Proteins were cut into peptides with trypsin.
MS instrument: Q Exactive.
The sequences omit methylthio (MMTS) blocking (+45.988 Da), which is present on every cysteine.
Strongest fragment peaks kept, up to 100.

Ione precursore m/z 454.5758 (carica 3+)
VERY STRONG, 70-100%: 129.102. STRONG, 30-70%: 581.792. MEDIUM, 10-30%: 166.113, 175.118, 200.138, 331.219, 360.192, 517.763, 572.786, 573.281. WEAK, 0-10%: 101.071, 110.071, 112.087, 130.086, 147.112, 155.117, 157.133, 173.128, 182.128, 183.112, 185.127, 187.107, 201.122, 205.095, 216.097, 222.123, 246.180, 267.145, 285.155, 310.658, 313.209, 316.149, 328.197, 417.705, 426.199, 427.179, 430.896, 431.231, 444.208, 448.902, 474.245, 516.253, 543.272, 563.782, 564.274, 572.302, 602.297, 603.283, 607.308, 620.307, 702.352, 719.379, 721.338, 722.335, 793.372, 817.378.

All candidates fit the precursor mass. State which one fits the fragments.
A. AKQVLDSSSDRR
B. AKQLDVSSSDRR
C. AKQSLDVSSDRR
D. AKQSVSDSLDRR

(C)

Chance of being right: 0.99
Peak annotations: 101.07 [imm Q]; 112.09 [imm R-NH3]; 166.11 [y2 2+]; 173.13 [int. SL-CO]; 175.12 [y1]; 182.13 [b2-H2O]; 183.11 [b2-NH3]; 187.11 [int. VS]; 200.14 [b2]; 201.12 [int. SL]; 216.10 [int. QS]; 267.15 [y4 2+]; 310.66 [y5 2+]; 313.21 [y2-H2O]; 316.15 [int. SLD]; 328.20 [b3]; 331.22 [y2]; 360.19 [y6 2+]; 417.71 [y7 2+]; 430.90 [y11 3+]; 444.21 [int. QSLD]; 448.90 [precursor-NH3 3+]; 474.25 [y8 2+]; 516.25 [b10 2+]; 517.76 [y9 2+]; 572.79 [y10-H2O 2+]; 573.28 [y10-NH3 2+]; 581.79 [y10 2+]; 602.30 [y5-H2O]; 603.28 [y5-NH3]; 620.31 [y5]; 702.35 [y6-NH3]; 719.38 [y6]; 817.38 [y7-NH3]